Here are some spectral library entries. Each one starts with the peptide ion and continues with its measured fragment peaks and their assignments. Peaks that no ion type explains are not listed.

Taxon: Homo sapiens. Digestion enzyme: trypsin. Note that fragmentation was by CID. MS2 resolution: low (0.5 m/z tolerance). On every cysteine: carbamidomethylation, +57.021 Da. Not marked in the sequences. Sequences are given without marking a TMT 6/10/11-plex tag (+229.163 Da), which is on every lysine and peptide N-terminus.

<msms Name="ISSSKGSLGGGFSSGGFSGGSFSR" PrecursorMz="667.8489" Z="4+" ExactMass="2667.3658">
<mz_values>609.9 769.3 913.4 697.2 812.8 856.3 695.4 698.4 638.6 481.5 409.2 884.4 901.4 496.3 958.4 844.3 902.4 592.3 959.5</mz_values>
<intensity_values>1.00 0.51 0.49 0.33 0.23 0.17 0.13 0.12 0.10 0.10 0.09 0.09 0.09 0.08 0.08 0.05 0.05 0.04 0.04</intensity_values>
<ann>"b8++" "b12++" "b16++" "y7+" "b13++" "b14++" "b11++" "y7+ M+1" "b9++" "b5++" "y3+" "b15++" "y9+" "y4+" "y10+" "y8+" "y9+ M+1" "y6-H2O+" "y10+ M+1"</ann>
</msms>
Probability correct: 99%

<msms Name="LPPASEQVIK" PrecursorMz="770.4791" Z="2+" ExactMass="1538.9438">
<mz_values>599.5 1197.8 343.3 761.6 1198.9 376.4 315.4 1164.7 489.4 695.5 716.5 590.4 932.6</mz_values>
<intensity_values>1.00 0.55 0.24 0.23 0.22 0.10 0.07 0.06 0.06 0.05 0.04 0.03 0.03</intensity_values>
<ann>"y9++" "y9+" "b1+" "precursor-H2O++" "y9+ M+1" "y1+" "a1+" "b9+" "y2+" "b5+" "y4+" "b4-H2O+" "y6+"</ann>
</msms>
Probability correct: 99%

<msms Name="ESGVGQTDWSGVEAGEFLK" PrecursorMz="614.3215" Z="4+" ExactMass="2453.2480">
<mz_values>376.2 489.4 595.6 639.1 726.8 590.1 377.2 602.3 784.1 974.6 633.6 636.4 490.3 816.8 834.7 808.1 772.5 318.9 983.5 603.3 659.3 787.3 716.8 637.4 447.3 836.4</mz_values>
<intensity_values>1.00 0.50 0.32 0.28 0.27 0.23 0.23 0.22 0.20 0.20 0.19 0.17 0.16 0.15 0.13 0.13 0.13 0.12 0.09 0.08 0.08 0.08 0.07 0.06 0.06 0.06</intensity_values>
<ann>"y1+" "y2+" "b9++" "b10++" "y11++" "y9++" "y1+ M+1" "b4+" "y12++" "b17-H2O++" "y10++" "y3+" "y2+ M+1" "b14++" "y13++" "b14-H2O++" "b13-H2O++" "y3++" "b17++" "b4+ M+1" "b5+" "b6+" "b12++" "y3+ M+1" "y6++" "b15-H2O++"</ann>
</msms>
Probability correct: 99%

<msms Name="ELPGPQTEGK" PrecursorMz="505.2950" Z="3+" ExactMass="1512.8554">
<mz_values>499.3 532.5 433.3 467.9 476.9 541.4 472.3 426.5 562.3 434.3 332.4 626.3 376.3 851.4 663.3 521.9 444.9 852.5 627.3 563.3 664.3</mz_values>
<intensity_values>1.00 1.00 0.90 0.42 0.37 0.29 0.28 0.26 0.22 0.20 0.19 0.17 0.14 0.13 0.13 0.11 0.10 0.06 0.06 0.05 0.04</intensity_values>
<ann>"precursor-H2O+++" "b8-H2O++" "y2+" "b7-H2O++" "b7++" "b8++ or a3+" "b2+" "b6++" "y3+" "y2+ M+1" "y4++" "b4+" "y1+" "b6+" "y4+" "y8++" "y6++" "b6+ M+1" "b4+ M+1" "y3+ M+1" "y4+ M+1"</ann>
</msms>
Probability correct: 99%

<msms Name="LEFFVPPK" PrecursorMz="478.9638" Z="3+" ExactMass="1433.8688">
<mz_values>285.8 433.5 865.5 570.3 866.4 473.3 766.3 571.3 335.5 767.2 237.3 376.2 383.8 474.3</mz_values>
<intensity_values>1.00 0.28 0.25 0.18 0.11 0.11 0.08 0.05 0.04 0.04 0.03 0.03 0.02 0.01</intensity_values>
<ann>"y3++" "b5++" "b5+" "y3+" "b5+ M+1" "y2+" "b4+" "y3+ M+1" "y4++" "b4+ M+1" "y2++" "y1+" "b4++" "y2+ M+1"</ann>
</msms>
Probability correct: 99%